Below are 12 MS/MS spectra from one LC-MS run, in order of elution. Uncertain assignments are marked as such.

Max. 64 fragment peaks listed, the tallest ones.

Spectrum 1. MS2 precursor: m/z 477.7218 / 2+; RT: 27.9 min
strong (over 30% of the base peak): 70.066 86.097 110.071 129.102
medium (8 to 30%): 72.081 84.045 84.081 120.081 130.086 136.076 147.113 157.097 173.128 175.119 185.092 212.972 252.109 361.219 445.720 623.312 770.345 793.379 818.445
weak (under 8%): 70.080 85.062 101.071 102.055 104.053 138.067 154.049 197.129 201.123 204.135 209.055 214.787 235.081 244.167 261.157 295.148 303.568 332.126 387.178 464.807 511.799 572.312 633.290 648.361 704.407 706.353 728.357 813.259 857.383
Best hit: PSM(+15.99)FDVSR (leaning, 70%)
Fragment annotation:
70.066: immonium P
72.081: immonium V
104.053: immonium M
120.081: immonium F
157.097: a2
175.119: y1
185.092: b2
332.126: b3
361.219: y3
445.720: precursor-CH4SO^2
623.312: y5
706.353: y6-CH4SO
770.345: y6
793.379: y7-CH4SO
857.383: y7

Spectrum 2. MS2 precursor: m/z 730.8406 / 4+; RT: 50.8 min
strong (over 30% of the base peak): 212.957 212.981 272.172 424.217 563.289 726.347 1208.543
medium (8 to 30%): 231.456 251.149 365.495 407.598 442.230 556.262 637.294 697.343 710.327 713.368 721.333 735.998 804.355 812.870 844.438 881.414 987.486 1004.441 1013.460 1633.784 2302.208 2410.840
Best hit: APSSVPGTPTSVTN(+0.98)PHSSSWDTYYQPR (tentative, 50%); or APSSVPGTPTSVTNPHSSSWDTYYQPR as its M+1 isotope (doubtful, 10%)
Fragment annotation, taking the likeliest candidate:
272.172: y2
424.217: b5-H2O
442.230: b5
563.289: y4
697.343: b8
726.347: y5
1004.441: y17-H2O^2
1013.460: y17^2

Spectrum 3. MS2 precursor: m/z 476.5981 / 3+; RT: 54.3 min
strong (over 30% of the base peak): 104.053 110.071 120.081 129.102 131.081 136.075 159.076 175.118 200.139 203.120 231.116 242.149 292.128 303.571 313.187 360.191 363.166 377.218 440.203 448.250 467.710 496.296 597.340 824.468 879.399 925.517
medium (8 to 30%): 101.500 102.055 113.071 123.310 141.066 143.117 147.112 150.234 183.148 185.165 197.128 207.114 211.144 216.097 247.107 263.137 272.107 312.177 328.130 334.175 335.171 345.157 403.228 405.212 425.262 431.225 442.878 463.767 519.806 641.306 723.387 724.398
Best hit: GTMVLTNLTALHR as its M+1 isotope (confident, 99%)
Modifications: none
Fragment annotation:
104.053: immonium M
110.071: immonium H
131.081: a2
141.066: b2-H2O
159.076: b2
175.118: y1
272.107: b3-H2O
312.177: y2
425.262: y3
496.296: y4
519.806: y9^2
597.340: y5
824.468: y7
925.517: y8

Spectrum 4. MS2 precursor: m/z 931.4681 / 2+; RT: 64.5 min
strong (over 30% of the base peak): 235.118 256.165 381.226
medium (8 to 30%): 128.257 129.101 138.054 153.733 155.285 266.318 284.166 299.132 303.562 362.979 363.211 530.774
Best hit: AALAGGTTMIM(+15.99)DFAIPHK as its M+1 isotope (doubtful, 25%); or AALAGGTTM(+15.99)IMDFAIPHK as its M+1 isotope (doubtful, 25%)
Fragment annotation, taking the likeliest candidate:
129.101: y1-H2O
235.118: int(PH)
256.165: b3
284.166: y2
363.211: y3-H2O
381.226: y3

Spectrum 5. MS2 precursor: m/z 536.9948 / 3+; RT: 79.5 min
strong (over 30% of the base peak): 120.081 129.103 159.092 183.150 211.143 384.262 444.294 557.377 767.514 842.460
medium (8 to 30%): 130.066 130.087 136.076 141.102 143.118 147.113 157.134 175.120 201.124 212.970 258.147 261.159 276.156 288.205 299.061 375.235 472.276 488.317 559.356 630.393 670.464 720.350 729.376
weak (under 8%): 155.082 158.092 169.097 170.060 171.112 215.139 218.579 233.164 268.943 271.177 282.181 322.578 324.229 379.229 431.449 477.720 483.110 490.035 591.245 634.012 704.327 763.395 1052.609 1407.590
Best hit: SKAE(+14.02)ELGLPILGVLR (tentative, 45%); or SKAEE(+14.02)LGLPILGVLR (tentative, 45%)
Taxon: Bos taurus
Fragment annotation, taking the likeliest candidate:
158.092: y1-NH3
175.120: y1
271.177: y2-NH3
288.205: y2
324.229: int(LPI)
384.262: y7^2
444.294: y4
557.377: y5
670.464: y6
729.376: b7
767.514: y7
842.460: b8
1052.609: b10

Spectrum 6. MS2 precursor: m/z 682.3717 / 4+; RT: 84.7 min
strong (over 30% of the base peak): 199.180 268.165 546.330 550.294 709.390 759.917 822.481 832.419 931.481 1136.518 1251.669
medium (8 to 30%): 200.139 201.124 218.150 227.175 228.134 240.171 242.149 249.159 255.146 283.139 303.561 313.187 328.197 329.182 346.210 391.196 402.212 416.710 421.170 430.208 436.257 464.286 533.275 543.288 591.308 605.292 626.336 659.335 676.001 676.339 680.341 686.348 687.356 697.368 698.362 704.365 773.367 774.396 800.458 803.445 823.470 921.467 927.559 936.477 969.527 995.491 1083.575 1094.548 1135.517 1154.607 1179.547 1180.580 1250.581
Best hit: LAQEYVQVYIPGLPANFLYSLQAK as its M+1 isotope (confident, 99%)
Modifications: none | Taxon: Bos taurus
Fragment annotation:
200.139: y2-H2O
201.124: y2-NH3
218.150: y2
228.134: int(VQ)
242.149: int(LQ)
268.165: int(IPG)
283.139: int(PAN)
313.187: b3
328.197: y3-H2O
329.182: y3-NH3
346.210: y3
391.196: int(YVQ)
421.170: int(QEY)
430.208: int(PANF)
436.257: int(PGLPA)
543.288: int(PANFL)
546.330: y5
550.294: int(PGLPAN)
605.292: b5
626.336: y11^2
686.348: b6-H2O
687.356: b6-H2O isotope
704.365: b6
709.390: y6
759.917: y14^2
822.481: y7
832.419: b7
931.481: b8
969.527: y8
1083.575: y9
1094.548: b9
1154.607: y10
1251.669: y11

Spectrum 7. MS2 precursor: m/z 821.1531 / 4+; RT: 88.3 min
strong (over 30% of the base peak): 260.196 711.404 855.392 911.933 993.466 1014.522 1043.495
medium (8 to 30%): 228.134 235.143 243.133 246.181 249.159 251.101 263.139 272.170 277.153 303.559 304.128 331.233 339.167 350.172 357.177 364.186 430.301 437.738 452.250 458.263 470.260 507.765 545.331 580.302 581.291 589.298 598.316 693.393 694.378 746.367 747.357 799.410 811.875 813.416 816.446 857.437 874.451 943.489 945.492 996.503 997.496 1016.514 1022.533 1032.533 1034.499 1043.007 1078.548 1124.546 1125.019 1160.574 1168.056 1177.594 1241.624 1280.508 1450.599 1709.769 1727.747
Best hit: QINLELYASYVYLSMSYYFDRDDVALK as its M+2 isotope (confident, 99%)
Modifications: none
Fragment annotation:
228.134: int(IN)
235.143: int(YV-CO)
243.133: int(LE)
249.159: int(LY-CO)
251.101: int(SY)
260.196: y2
263.139: int(YV)
277.153: int(LY)
331.233: y3
339.167: b3-NH3
350.172: int(SYV)
357.177: int(NLE)
364.186: int(YLS)
430.301: y4
452.250: b4-NH3
470.260: int(INLE)
545.331: y5
580.302: b5-H2O
581.291: b5-NH3
598.316: b5
693.393: b6-H2O
694.378: b6-NH3
711.404: b6
746.367: y12^2
811.875: y13^2
816.446: y7
855.392: y14^2
857.437: b7-NH3
874.451: b7
911.933: y15^2
945.492: b8
993.466: y16^2
1014.522: b9-H2O
1032.533: b9
1034.499: y17-NH3^2
1043.007: y17^2
1078.548: y9
1124.546: y18^2
1168.056: y19^2
1177.594: b10-H2O
1241.624: y10
1709.769: y14

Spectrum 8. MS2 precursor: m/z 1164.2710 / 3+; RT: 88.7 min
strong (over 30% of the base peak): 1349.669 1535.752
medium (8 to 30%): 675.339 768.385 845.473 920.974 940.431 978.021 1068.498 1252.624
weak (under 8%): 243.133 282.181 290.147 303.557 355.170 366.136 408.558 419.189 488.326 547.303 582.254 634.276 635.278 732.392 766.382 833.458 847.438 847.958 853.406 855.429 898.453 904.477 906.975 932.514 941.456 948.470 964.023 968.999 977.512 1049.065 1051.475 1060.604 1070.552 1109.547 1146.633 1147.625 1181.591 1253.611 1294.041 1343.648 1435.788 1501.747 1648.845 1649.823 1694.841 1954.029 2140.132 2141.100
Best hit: KVFIEDISKEFVEEFIWPAIQSSALYEDR as its M+2 isotope (fairly confident, 90%)
Modifications: none | Taxon: Bos taurus
Fragment annotation:
243.133: int(IE)
282.181: int(PAI)
290.147: y2
419.189: y3
488.326: b4
582.254: y4
675.339: y12^2
732.392: b6
766.382: y6
768.385: y13^2
845.473: b7
847.438: b14^2
853.406: y7
898.453: y15^2
920.974: b15^2
932.514: b8
940.431: y8
968.999: b16-NH3^2
977.512: b16^2
978.021: b16^2 isotope
1051.475: y9-NH3
1060.604: b9
1068.498: y9
1070.552: b17^2
1181.591: y10
1252.624: y11
1349.669: y12
1435.788: b12
1535.752: y13
1648.845: y14
1954.029: b16
2140.132: b17

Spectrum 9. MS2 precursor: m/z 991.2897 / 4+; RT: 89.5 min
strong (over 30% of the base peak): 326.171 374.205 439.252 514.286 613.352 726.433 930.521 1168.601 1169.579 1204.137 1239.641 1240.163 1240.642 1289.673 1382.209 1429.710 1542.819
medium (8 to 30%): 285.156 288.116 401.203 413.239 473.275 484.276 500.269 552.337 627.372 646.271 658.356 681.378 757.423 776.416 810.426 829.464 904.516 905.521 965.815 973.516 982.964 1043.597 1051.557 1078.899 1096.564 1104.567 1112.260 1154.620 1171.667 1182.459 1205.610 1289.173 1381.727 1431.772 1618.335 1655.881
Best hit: ILTDALVPYLVGQVAAGAQALQLFESHAGHLGPQLFSK as its M+2 isotope (leaning, 65%); or ILTDALVPYLVGQ(+0.98)VAAGAQALQLFESHAGHLGPQLFSK as its M+1 isotope (doubtful, 25%)
Taxon: Bos taurus
Fragment annotation, taking the likeliest candidate:
285.156: int(VGQ)
288.116: int(TDA)
374.205: int(PYL)
401.203: int(LTDA)
473.275: int(LVPY)
514.286: b5
627.372: b6
658.356: int(PYLVGQ)
726.433: b7
776.416: y7
1078.899: y31^3
1104.567: y20^2
1154.620: y11
1168.601: y22^2
1204.137: y23^2
1239.641: y24^2
1289.173: y25^2
1289.673: y25^2 isotope
1381.727: y27^2

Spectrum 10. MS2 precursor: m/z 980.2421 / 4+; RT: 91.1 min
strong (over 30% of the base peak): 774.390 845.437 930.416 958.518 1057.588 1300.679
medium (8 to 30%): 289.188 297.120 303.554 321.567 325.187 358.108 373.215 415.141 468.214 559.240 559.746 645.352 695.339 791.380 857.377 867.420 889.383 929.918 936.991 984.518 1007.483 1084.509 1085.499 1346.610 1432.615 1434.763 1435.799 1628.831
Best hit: NLPGGQQSSSQNFSEDTVVSILNTINEVIAENLEAAK as its M+1 isotope (fairly confident, 85%)
Modifications: none | Taxon: Bos taurus
Fragment annotation:
289.188: y3
325.187: b3
645.352: y6
695.339: b7
774.390: y7
845.437: y8
958.518: y9
1057.588: y10
1084.509: b11
1300.679: y12
1628.831: y15

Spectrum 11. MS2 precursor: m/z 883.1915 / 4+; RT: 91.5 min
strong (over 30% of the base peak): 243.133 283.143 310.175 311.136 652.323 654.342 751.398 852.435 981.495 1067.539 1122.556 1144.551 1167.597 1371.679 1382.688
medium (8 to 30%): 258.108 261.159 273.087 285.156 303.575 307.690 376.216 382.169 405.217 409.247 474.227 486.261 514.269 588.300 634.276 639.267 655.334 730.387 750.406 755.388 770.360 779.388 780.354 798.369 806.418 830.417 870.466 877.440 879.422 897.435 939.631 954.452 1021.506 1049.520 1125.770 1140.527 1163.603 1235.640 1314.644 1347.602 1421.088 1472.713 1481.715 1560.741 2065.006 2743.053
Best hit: YFTESGLVGLLEQAAELFSTGGLYETVNEVYK as its M+2 isotope (fairly confident, 85%); or YFTESGLVGLLEQ(+0.98)AAELFSTGGLYETVNEVYK as its M+1 isotope (doubtful, 5%)
Modifications: none | Taxon: Bos taurus
Fragment annotation, taking the likeliest candidate:
243.133: int(LE)
258.108: int(EQ)
261.159: int(LF)
283.143: a2
310.175: y2
311.136: b2
409.247: y3
652.323: y5
751.398: y6
780.354: b7-H2O
798.369: b7
852.435: y7
879.422: b8-H2O
897.435: b8
954.452: b9
981.495: y8
1049.520: b10-H2O
1067.539: b10
1144.551: y9
1314.644: y11
1371.679: y12
1472.713: y13

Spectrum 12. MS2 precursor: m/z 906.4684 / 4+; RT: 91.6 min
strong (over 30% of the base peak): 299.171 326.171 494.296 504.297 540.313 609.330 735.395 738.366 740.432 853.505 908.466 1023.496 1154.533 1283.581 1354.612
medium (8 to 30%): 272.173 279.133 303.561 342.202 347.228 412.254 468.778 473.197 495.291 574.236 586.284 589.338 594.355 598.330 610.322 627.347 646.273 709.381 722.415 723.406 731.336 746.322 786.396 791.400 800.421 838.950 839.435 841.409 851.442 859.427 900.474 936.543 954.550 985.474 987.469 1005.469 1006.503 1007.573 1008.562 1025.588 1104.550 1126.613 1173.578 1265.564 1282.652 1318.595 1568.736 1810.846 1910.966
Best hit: LGQLQSIITATSANAELVLETLAEMDGLEDFLSK as its M+2 isotope (tentative, 55%); or LGQLQSIITATSAN(+0.98)AELVLETLAEMDGLEDFLSK as its M+1 isotope (tentative, 45%)
Taxon: Bos taurus
Fragment annotation, taking the likeliest candidate:
299.171: b3
342.202: int(ELV)
347.228: y3
412.254: b4
494.296: y4
540.313: b5
609.330: y5
610.322: b6-NH3
627.347: b6
722.415: b7-H2O
723.406: b7-NH3
738.366: y6
740.432: b7
851.442: y7
853.505: b8
908.466: y8
936.543: b9-H2O
954.550: b9
1005.469: y9-H2O
1007.573: b10-H2O
1008.562: b10-NH3
1023.496: y9
1025.588: b10
1154.533: y10
1265.564: y11-H2O
1283.581: y11
1354.612: y12
1568.736: y14
1810.846: y16

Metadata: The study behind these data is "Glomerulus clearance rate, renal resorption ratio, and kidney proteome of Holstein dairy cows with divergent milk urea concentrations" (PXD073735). Origin (species): Bos taurus. The sample: strain: German Holstein; material: kidney cortex and medulla; medium: total mixed ration, 15% crude protein. Digestion enzyme: trypsin. The data come from Q Exactive HF.